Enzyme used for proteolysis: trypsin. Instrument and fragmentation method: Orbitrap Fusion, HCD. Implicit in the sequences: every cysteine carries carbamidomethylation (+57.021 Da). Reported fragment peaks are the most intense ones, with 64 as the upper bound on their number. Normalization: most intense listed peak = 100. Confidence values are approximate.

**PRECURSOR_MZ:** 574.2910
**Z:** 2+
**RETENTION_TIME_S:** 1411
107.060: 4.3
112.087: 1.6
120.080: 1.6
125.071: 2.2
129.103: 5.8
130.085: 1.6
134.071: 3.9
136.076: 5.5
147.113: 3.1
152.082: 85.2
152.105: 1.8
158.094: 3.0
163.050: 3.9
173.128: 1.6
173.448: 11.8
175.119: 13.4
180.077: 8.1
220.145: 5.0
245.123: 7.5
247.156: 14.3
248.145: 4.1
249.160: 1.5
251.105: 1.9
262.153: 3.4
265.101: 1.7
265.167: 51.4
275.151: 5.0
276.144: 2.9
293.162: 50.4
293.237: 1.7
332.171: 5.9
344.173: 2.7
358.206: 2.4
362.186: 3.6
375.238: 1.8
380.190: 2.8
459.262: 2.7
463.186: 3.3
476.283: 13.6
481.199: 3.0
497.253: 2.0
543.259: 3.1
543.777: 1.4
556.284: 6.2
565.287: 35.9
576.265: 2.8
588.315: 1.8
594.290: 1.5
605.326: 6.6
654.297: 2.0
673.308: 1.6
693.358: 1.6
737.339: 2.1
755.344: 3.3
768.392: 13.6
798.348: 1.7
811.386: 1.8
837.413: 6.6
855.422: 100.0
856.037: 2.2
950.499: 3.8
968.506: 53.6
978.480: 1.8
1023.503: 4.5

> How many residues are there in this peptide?
Peptide length = 9 residues.

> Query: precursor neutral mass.
Neutral mass: 1146.567 Da; formula: (m/z − 1.00728) × 2.

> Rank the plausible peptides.
[Acetyl]-HLSYETISR [85%]

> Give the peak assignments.
112.087 [Imm-R-NH3] | 136.076 [Imm-Y] | 152.082 [a1] | 158.094 [y1-NH3] | 175.119 [y1] | 180.077 [b1] | 245.123 [y2-NH3] | 251.105 [int(SY)] | 262.153 [y2] | 265.167 [a2] | 275.151 [b2-H2O] | 293.162 [b2] | 358.206 [y3-NH3] | 362.186 [b3-H2O] | 375.238 [y3] | 380.190 [b3] | 459.262 [y4-NH3] | 476.283 [y4] | 543.259 [b4] | 565.287 [precursor-H2O(2+)] | 605.326 [y5] | 654.297 [b5-H2O] | 755.344 [b6-H2O] | 768.392 [y6] | 837.413 [y7-H2O] | 855.422 [y7] | 950.499 [y8-H2O] | 968.506 [y8]